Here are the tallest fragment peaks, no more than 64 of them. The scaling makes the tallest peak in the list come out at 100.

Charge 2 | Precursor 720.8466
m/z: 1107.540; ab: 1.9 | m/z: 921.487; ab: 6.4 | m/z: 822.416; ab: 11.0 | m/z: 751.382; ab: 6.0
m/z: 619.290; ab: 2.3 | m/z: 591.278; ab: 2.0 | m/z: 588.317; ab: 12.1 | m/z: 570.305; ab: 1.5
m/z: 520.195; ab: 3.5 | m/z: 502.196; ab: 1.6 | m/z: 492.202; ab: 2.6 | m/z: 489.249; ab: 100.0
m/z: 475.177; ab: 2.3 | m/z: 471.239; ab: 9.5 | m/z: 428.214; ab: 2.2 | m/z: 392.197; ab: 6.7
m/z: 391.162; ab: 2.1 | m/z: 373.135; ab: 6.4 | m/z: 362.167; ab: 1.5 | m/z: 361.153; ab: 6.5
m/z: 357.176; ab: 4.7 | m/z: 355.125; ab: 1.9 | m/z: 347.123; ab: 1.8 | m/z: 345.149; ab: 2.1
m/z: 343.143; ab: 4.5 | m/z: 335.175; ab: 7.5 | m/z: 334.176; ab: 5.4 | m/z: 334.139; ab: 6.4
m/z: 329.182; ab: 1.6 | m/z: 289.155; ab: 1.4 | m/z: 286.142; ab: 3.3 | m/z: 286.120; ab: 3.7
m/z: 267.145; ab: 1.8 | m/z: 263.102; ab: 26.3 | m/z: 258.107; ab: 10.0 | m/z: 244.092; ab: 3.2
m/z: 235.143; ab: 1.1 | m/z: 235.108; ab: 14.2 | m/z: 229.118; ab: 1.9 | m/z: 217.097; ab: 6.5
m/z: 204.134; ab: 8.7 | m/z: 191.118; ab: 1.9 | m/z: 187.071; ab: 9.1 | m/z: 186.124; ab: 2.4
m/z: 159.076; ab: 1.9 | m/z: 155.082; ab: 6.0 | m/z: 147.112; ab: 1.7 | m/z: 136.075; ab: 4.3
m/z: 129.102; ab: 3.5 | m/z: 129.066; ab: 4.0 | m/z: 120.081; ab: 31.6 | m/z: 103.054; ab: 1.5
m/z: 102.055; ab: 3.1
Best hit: FDAGEVAYVPGMGK
Confidence: 0.99
Precursor mass error: +2.2 ppm
Explained intensity: 85%
Bonds covered: 12 of 13
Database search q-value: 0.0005
Protein's organism: Riptortus pedestris
Precursor neutral mass: 1439.679 Da
Order taken from the database: F1-D2
Matched peaks: 147.112 y1, 204.134 y2, 335.175 y3, 392.197 y4, 489.249 y5, 588.317 y6, 751.382 y7, 822.416 y8, 921.487 y9, 1107.540 y11, 263.102 b2, 334.139 b3, 391.162 b4, 129.102 y1-H2O, 186.124 y2-H2O, 502.196 b5-H2O, 235.108 a2, 129.066 AG internal, 155.082 PG internal, 159.076 DA-CO internal, 187.071 DA internal, 229.118 EV internal, 244.092 DAG internal, 258.107 AGE internal, 286.120 PGM internal, 286.142 GEV internal, 334.176 VAY internal, 343.143 PGMG internal, 357.176 AGEV internal, 373.135 DAGE internal, 102.055 immonium E, 120.081 immonium F, 136.075 immonium Y

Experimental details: Proteins were subjected to digestion with trypsin. Measurements were performed with Q Exactive as the instrument.